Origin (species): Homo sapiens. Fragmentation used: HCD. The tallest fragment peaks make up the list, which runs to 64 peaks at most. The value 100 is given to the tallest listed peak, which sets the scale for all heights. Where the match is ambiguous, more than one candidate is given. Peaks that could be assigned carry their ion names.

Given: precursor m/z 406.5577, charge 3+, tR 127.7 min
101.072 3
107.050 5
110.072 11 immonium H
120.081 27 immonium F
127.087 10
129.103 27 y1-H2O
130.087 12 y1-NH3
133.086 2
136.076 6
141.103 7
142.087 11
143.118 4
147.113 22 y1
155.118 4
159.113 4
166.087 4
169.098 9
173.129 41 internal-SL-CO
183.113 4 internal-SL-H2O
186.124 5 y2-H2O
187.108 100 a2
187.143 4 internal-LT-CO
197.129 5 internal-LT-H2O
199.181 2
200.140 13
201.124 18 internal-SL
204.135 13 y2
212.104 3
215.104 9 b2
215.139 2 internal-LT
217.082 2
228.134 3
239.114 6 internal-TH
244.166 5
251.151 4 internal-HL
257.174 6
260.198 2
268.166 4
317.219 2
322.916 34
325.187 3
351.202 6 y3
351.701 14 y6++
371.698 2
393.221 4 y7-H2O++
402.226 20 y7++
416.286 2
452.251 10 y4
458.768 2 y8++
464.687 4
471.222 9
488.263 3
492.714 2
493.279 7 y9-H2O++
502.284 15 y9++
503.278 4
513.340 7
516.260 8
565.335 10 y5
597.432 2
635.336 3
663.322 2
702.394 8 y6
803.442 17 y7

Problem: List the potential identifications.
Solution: DVSLTHLTFGK
Estimated probability: 99%